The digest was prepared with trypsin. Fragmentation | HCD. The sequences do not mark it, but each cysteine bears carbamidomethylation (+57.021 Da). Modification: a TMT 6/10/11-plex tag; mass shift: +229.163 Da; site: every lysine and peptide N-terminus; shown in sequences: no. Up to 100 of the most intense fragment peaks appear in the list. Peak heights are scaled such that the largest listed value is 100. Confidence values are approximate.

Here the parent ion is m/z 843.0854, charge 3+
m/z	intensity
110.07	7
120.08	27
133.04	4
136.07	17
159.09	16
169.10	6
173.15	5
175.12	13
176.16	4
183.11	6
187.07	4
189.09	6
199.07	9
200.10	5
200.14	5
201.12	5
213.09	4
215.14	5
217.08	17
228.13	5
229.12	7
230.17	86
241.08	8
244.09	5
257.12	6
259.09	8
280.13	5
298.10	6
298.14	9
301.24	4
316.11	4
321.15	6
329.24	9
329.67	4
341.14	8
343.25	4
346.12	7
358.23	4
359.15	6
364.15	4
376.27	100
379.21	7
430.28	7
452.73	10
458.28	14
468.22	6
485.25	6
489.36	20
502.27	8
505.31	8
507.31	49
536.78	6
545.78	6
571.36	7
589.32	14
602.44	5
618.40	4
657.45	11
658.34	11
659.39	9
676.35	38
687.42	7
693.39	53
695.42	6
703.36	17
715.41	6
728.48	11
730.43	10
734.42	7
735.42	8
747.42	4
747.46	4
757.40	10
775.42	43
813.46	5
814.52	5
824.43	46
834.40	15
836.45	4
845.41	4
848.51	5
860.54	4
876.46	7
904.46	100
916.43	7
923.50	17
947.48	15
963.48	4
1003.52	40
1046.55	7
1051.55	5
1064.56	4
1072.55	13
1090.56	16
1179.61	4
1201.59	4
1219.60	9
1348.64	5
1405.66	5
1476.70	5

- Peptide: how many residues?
  18 residues long.

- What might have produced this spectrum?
  VEMSVEVSEEGAQVMWMK
Match confidence: firm

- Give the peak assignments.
  159.09 [imm W] | 187.07 [internal EG] | 189.09 [internal SE-CO] | 199.07 [internal SE-H2O] | 200.10 [internal AQ] | 200.14 [internal QV-CO] | 201.12 [internal VE-CO] | 217.08 [internal SE] | 228.13 [internal QV] | 229.12 [internal VE] | 230.17 [intact tag] | 241.08 [internal EE-H2O] | 257.12 [internal GAQ] | 259.09 [internal EE] | 298.10 [internal EEG-H2O] | 301.24 [a1] | 316.11 [internal EEG] | 329.24 [b1] | 346.12 [internal SEE] | 376.27 [y1] | 430.28 [a2] | 458.28 [b2] | 507.31 [y2] | 589.32 [b3] | 658.34 [b4-H2O] | 676.35 [b4] | 693.39 [y3] | 747.42 [a5] | 757.40 [b5-H2O] | 775.42 [b5] | 824.43 [y4] | 876.46 [a6] | 904.46 [b6] | 923.50 [y5] | 1003.52 [b7] | 1051.55 [y6] | 1072.55 [b8-H2O] | 1090.56 [b8] | 1179.61 [y8] | 1201.59 [b9-H2O] | 1219.60 [b9] | 1348.64 [b10] | 1405.66 [b11] | 1476.70 [b12]

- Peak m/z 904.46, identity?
  The peak at m/z 904.46 belongs to b6, i.e. the first 6 residues (VEMSVE), charge 1+.

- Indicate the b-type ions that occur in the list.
  b1, b2, b3, b4, b5, b6, b7, b8, b9, b10, b11 and b12.

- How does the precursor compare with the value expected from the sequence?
  The m/z should be 843.0931 in theory, so the error is -9.1 ppm.

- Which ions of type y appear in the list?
  y1, y2, y3, y4, y5, y6 and y8.